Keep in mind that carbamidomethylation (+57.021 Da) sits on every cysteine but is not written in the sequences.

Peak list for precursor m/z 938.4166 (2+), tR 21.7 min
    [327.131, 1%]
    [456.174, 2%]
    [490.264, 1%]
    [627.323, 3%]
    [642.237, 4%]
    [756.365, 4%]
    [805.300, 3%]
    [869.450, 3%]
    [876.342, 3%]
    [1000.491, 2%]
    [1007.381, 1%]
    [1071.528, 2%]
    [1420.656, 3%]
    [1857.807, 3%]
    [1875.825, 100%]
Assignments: 490.264 (y4) | 627.323 (y5 +H) | 756.365 (y6 +E) | 869.450 (y7 +L) | 1000.491 (y8 +M) | 1071.528 (y9 +A) | 1420.656 (y12 +GEY) | 327.131 (b3 +(pyro)-QNT) | 456.174 (b4 +E) | 642.237 (b6 +GE) | 805.300 (b7 +Y) | 876.342 (b8 +A) | 1007.381 (b9 +M) | 1875.825 (parent)
Putative peptide: (pyro)-QNTEGEYAMLEHESVR, probability 99%
Modified residues: cyclisation to pyroglutamate on the N-terminus
Monoisotopic mass: 1874.8105 Da
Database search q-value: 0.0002
Measured neutral mass: 1874.819 Da

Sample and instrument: Digestion protease: trypsin. Instrument = timsTOF Pro.